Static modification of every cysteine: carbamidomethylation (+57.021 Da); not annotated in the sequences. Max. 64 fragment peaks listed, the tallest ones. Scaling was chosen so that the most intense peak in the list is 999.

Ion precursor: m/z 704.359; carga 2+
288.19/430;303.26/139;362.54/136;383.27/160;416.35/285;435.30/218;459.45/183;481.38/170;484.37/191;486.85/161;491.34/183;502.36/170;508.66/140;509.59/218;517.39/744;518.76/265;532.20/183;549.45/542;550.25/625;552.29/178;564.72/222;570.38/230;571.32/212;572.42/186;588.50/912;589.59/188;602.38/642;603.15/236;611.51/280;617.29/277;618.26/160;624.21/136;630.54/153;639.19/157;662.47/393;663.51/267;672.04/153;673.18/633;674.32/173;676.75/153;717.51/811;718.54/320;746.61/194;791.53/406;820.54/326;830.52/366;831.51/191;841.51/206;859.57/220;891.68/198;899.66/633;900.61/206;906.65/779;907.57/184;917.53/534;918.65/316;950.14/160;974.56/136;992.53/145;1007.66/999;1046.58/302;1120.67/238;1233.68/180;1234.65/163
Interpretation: FDVESLEATLQR, probability 99%
Modified residues: none
Intensity explained: 34%
Cleavages seen: 9 of 11
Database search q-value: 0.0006
Ions assigned: y5 588.50, y6 717.51, y4 517.39, y8 917.53, y7 830.52, b7 820.54, y6 13C 718.54, y8 13C 918.65, y9 1046.58, y3 416.35, y5-H2O 570.38, y7 13C 831.51, y5 13C 589.59, b4 491.34, y8²⁺ 459.45, b11 1233.68, b11 13C 1234.65, b9 992.53, y2 303.26, b9-H2O 974.56

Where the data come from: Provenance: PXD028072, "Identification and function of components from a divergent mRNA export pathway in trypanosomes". Sample from Trypanosoma cruzi Dm28c. The sample: strain: Dm28c; treatment: pull-down bait TceIF4AIII. Proteolysis was carried out with trypsin. MS/MS acquired on LTQ Orbitrap XL ETD. Fragments were measured at unit resolution, so match them within 0.5 m/z.